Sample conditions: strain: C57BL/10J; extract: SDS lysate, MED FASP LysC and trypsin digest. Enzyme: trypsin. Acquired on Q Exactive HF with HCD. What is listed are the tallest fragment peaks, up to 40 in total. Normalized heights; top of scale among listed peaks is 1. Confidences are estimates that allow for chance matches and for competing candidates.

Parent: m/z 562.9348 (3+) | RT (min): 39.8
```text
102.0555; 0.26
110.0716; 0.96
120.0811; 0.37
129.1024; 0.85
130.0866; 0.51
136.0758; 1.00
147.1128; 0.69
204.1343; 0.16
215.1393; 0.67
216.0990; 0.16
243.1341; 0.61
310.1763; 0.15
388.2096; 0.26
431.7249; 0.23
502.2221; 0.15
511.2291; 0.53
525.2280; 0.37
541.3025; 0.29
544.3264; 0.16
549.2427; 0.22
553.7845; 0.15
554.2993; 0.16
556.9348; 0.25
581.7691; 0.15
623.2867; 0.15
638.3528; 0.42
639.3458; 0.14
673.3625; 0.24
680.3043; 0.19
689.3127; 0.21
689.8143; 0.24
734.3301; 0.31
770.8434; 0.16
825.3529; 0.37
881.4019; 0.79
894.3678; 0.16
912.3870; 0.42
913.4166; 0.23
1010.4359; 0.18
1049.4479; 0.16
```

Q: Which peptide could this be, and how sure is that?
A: YNRDFESHITNYK (confidence 0.99)

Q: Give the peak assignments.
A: 147.1128 (y1) | 310.1763 (y2) | 638.3528 (y5) | 388.2096 (y6^2) | 431.7249 (y7^2) | 549.2427 (b4) | 825.3529 (b6) | 912.3870 (b7) | 1049.4479 (b8) | 525.2280 (b8^2) | 581.7691 (b9^2) | 689.3127 (b11^2) | 770.8434 (b12^2) | 129.1024 (y1-H2O) | 130.0866 (y1-NH3) | 894.3678 (b7-H2O) | 623.2867 (b10-H2O^2) | 680.3043 (b11-H2O^2) | 556.9348 (precursor-H2O^3) | 215.1393 (int. IT) | 216.0990 (int. TN) | 102.0555 (E immonium) | 110.0716 (H immonium) | 120.0811 (F immonium) | 136.0758 (Y immonium) | 689.8143 (b11^2 iso1)

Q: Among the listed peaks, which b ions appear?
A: b4, b6, b7, b8, b9, b11 and b12.

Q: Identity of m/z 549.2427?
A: m/z 549.2427 is assigned as b4, that is, the first 4 residues (YNRD), charge 1+.